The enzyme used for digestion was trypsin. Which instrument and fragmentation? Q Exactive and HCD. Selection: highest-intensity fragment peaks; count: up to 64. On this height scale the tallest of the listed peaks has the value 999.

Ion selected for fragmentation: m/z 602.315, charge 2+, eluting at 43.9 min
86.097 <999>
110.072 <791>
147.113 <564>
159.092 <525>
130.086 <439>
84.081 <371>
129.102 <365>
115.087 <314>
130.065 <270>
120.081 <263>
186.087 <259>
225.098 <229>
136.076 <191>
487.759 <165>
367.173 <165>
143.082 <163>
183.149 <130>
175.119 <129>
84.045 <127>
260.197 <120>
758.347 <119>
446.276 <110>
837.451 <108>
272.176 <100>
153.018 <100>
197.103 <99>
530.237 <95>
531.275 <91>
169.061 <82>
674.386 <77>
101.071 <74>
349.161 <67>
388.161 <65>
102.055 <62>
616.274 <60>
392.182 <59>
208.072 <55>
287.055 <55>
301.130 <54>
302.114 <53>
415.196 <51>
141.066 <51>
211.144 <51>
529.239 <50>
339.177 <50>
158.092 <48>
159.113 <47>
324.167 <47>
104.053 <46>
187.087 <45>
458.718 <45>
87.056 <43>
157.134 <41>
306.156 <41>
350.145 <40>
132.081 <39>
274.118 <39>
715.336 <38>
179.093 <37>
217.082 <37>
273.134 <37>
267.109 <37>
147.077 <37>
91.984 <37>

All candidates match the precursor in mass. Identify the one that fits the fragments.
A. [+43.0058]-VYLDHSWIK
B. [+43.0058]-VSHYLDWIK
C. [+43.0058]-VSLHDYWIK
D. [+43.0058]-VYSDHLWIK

B, [+43.0058]-VSHYLDWIK. How many b and y ions does each candidate match? 6 for A, 11 for B, 7 for C and 6 for D.

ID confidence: fairly confident
Fragment assignments: 147.113 [y1], 260.197 [y2], 446.276 [y3], 674.386 [y5], 837.451 [y6], 487.759 [y7++], 531.275 [y8++], 143.082 [b1], 367.173 [b3], 530.237 [b4], 758.347 [b6], 129.102 [y1-H2O], 130.086 [y1-NH3], 349.161 [b3-H2O], 115.087 [a1], 339.177 [a3], 197.103 [internal SH-CO], 225.098 [internal SH], 273.134 [internal HY-CO], 274.118 [internal DW-CO], 301.130 [internal HY], 302.114 [internal DW], 388.161 [internal SHY], 392.182 [internal YLD], 415.196 [internal LDW], 529.239 [internal HYLD], 84.081 [immonium K-NH3], 86.097 [immonium L/I], 110.072 [immonium H], 136.076 [immonium Y], 159.092 [immonium W]